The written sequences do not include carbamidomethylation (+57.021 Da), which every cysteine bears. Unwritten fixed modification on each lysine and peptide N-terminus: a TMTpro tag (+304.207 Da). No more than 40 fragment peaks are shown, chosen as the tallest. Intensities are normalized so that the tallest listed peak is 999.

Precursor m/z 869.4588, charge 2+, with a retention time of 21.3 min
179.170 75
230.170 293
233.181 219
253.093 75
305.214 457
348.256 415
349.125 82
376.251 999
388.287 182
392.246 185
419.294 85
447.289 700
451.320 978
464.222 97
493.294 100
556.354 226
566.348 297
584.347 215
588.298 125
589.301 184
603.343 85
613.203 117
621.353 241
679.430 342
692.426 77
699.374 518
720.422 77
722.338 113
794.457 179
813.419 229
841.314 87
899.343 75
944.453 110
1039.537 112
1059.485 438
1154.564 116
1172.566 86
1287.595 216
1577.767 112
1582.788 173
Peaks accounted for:
  253.093 internal HD
  305.214 intact tag
  348.256 a1
  376.251 b1
  419.294 a2
  447.289 b2
  451.320 y1
  464.222 b6-NH3++
  556.354 a3
  566.348 y2
  584.347 b3
  679.430 y3
  699.374 b4
  794.457 y4
  813.419 b5
  944.453 b6
  1039.537 y6
  1059.485 b7
  1154.564 y7
  1172.566 b8
  1287.595 b9
Top hit: AAHDNMDIDK
Confidence: firm
Modifications: only the fixed ones; Formula: C61[13C]14H122N16[15N]4O24S; Monoisotopic mass: 1736.9013 Da; Precursor error: +1.0 ppm; Matched intensity: 73%

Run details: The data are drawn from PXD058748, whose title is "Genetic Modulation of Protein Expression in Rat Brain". The origin of the sample is Rattus norvegicus. Digestion of the proteins employed trypsin. MS/MS on Orbitrap Fusion, fragmentation by HCD.